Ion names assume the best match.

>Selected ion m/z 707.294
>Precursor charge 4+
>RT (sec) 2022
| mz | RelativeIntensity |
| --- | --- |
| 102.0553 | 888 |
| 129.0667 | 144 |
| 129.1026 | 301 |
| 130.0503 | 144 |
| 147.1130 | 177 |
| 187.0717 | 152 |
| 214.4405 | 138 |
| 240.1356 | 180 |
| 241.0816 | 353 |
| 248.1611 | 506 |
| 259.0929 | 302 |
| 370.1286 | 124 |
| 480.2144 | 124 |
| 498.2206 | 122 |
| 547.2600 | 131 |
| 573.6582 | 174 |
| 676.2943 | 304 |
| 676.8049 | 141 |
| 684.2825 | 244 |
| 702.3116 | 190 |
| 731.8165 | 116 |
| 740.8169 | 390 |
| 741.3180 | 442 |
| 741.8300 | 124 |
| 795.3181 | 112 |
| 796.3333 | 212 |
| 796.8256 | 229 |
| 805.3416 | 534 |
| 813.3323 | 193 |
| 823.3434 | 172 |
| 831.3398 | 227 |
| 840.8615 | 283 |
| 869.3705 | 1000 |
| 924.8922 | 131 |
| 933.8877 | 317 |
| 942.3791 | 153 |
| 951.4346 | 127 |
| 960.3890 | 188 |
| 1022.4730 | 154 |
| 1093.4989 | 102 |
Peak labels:
y1 +K: 147.1130
y2 +T: 248.1611
y7: 823.3434
y8 +K: 951.4346
y9 +A: 1022.4730
y10 +A: 1093.4989
y10++: 547.2600
y12++ +EE: 676.2943
y13++ +E: 740.8169
y14++ +E: 805.3416
y15++ +A: 840.8615
y16++ +G: 869.3705
y17++ +E: 933.8877
b7: 831.3398
b8 +E: 960.3890
y1-H2O: 129.1026
y13-H2O++: 731.8165
y14-H2O++: 796.3333
y14-NH3++: 796.8256
y17-H2O++: 924.8922
b2-H2O: 240.1356
b4-H2O: 498.2206
b6-H2O: 684.2825
b7-H2O: 813.3323
b8-H2O: 942.3791
a1: 102.0553
internal GA: 129.0667
internal EG: 187.0717
internal EE-H2O: 241.0816
internal EE: 259.0929
y13++ isotope: 741.3180
Interpretation: EKEEGEEEEGAEEEEAAKDESEDTK, probability 0.99
Formula: C111H172N28O58; Calculated mass: 2825.1370 Da; Matched intensity: 87%; Backbone bonds with an ion: 13 of 24; Protein match: Neurofilament light polypeptide (Nefl, P08551); Protein positions: 483-507; Species: Mus musculus; Order not fixed by the main ion series: E1-E7, D19-D23

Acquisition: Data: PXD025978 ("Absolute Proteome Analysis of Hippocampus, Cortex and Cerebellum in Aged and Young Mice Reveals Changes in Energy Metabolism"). The sample was sourced from Mus musculus. Conditions of this sample: strain: C57BL/10J; extract: SDS lysate, MED FASP LysC and trypsin digest. For digestion, trypsin was used. MS2 spectra: HCD, acquired on Q Exactive HF.